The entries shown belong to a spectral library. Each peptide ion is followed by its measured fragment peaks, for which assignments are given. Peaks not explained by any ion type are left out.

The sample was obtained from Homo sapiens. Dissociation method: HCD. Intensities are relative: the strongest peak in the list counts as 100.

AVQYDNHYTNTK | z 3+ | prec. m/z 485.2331
110.072 19 imm H
129.103 20 y1-H2O
130.087 13 y1-NH3
136.077 10 imm Y
143.119 100 a2
147.114 18 y1
171.114 30 b2
228.136 5 internal-VQ
230.152 4 y2-H2O
248.161 12 y2
362.206 7 y3
382.192 10 y6 2+
430.702 4 y7-NH3 2+
439.215 14 y7 2+
463.254 21 y4
488.219 2 y8-NH3 2+
496.728 19 y8 2+
569.751 8 y9-NH3 2+
578.262 38 y9 2+
626.319 22 y5
633.286 43 y10-H2O 2+
633.781 89 y10-NH3 2+
642.293 7 y10 2+
642.794 9 y10 2+ 13C
763.377 12 y6
877.422 6 y7
992.452 14 y8
1155.518 4 y9
Probability correct: 99%

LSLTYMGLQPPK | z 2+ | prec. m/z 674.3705
129.102 4 y1-H2O
136.075 5 imm Y
147.112 2 y1
173.128 15 a2
187.144 4 internal-LT-CO
197.128 14 internal-LT-H2O
201.123 12 b2
215.139 4 internal-LT
226.155 4 y2-H2O
244.164 13 y2
296.196 13 b3-H2O
341.218 100 y3
397.242 5 b4-H2O
452.253 3 y4-NH3
639.379 28 y6
770.419 31 y7
933.489 23 y8
1034.537 24 y9
1147.619 4 y10
Probability correct: 99%

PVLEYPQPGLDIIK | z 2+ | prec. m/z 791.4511
129.103 7 y1-H2O
136.076 6 imm Y
147.113 5 y1
169.134 97 a2
197.129 100 b2
215.140 7 internal-LE-CO
226.120 7 internal-PQ
243.135 24 internal-LE
260.197 4 y2
261.123 4 internal-YP
268.167 4 internal-PGL
293.115 5 internal-EY
310.214 44 b3
342.205 4 internal-VLE
373.287 4 y3
383.194 50 internal-PGLD
406.201 6 internal-LEY
411.265 6 a4
433.751 7 y8-NH3 2+
439.258 42 b4
496.278 20 internal-PGLDI
574.328 17 a5
602.326 17 b5
608.309 13 internal-PQPGLD
609.362 16 internal-PGLDII
755.468 85 y7
866.495 4 y8-NH3
980.582 88 y9
1385.786 8 y12
Probability correct: 99%